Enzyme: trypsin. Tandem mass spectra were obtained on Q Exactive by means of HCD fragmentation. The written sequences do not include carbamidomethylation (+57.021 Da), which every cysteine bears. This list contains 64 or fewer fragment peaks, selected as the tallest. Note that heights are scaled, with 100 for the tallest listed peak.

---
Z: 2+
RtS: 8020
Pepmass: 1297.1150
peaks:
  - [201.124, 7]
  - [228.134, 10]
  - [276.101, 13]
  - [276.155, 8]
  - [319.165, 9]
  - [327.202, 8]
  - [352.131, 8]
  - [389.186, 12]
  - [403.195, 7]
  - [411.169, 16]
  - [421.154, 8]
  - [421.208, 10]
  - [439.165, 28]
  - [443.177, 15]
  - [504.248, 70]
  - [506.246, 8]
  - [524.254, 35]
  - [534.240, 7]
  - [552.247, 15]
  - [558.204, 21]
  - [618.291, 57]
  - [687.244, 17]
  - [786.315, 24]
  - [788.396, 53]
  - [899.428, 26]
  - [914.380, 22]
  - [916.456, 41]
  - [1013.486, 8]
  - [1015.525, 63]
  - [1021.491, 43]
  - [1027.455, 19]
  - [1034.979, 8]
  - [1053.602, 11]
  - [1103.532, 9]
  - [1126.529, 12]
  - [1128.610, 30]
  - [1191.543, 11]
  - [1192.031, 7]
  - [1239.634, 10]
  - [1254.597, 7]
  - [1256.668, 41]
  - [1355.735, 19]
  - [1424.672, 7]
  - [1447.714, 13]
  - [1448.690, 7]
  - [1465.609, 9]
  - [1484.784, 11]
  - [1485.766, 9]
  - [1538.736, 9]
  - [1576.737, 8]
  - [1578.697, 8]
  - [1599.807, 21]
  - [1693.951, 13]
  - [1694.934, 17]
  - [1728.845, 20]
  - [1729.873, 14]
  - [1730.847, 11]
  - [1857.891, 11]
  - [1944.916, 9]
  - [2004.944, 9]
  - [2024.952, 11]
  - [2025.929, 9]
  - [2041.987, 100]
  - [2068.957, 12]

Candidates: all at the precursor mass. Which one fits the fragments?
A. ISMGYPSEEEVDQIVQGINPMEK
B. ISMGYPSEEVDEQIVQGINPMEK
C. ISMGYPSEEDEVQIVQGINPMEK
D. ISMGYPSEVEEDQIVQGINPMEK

Pick C, ISMGYPSEEDEVQIVQGINPMEK. Matching b and y ions: 19 for A, 19 for B, 21 for C and 18 for D.

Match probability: 99%
Explained peaks: y(18) at 2041.987; y(4) at 504.248; y(9) at 1015.525; y(5) at 618.291; y(7) at 788.396; y(18)++ at 1021.491; y(8) at 916.456; y(11) at 1256.668; a(5) at 524.254; y(10) at 1128.610; internal SMGY at 439.165; y(8)-NH3 at 899.428; y(14) at 1599.807; internal PSEED at 558.204; y(15) at 1728.845; y(12) at 1355.735; internal PSEEDE at 687.244; internal PSEE at 443.177; b(5) at 552.247; internal SMG at 276.101; b(4) at 389.186; y(16) at 1857.891; y(13) at 1484.784; y(18)-NH3 at 2024.952; internal VQ at 228.134; y(11)-NH3 at 1239.634; b(13) at 1465.609; y(17) at 1944.916; internal MGY at 352.131; b(14) at 1578.697; y(2) at 276.155; b(2) at 201.124; b(5)-H2O at 534.240